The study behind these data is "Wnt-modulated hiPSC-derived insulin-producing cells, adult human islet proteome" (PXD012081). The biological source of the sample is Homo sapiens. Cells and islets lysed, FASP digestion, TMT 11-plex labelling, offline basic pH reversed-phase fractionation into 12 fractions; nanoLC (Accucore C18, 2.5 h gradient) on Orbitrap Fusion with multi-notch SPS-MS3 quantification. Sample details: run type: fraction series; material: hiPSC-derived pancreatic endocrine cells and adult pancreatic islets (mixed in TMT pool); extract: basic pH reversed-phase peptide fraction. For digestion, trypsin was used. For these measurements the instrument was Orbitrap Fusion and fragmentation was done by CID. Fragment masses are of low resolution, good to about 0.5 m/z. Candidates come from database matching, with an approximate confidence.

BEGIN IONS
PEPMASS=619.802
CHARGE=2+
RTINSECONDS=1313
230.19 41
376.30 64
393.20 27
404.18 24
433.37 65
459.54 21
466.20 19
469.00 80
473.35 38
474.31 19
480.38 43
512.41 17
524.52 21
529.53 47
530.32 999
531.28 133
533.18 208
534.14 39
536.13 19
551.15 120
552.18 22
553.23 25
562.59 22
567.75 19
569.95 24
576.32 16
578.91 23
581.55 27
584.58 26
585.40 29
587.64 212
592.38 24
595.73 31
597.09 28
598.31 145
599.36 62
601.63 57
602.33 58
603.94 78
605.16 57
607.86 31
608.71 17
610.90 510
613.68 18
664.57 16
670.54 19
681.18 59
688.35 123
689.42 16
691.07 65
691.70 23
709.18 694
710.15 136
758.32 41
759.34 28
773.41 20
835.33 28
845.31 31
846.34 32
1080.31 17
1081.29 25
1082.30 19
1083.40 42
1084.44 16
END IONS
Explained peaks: 530.32 (y3); 709.18 (b6); 610.90 (precursor-H2O++); 533.18 (b4-H2O); 710.15 (b6 isotope); 531.28 (y3 isotope); 688.35 (y5); 551.15 (b4); 433.37 (y2); 376.30 (y1); 681.18 (a6); 534.14 (b4-H2O isotope); 845.31 (b8-H2O); 404.18 (b3); 552.18 (b4 isotope); 689.42 (y5 isotope)
Top hit: [Acetyl]-METM[Oxidation]ASPGK[TMT6plex]
ID confidence: 98%
Runners-up: n/a
Modifications: acetylation on the N-terminus, oxidation on M4 and a TMT 6/10/11-plex tag on K9
Calculated mass: 1237.5886 Da
Matched intensity: 64%
Protein's organism: Homo sapiens
Measured neutral mass: 1237.589 Da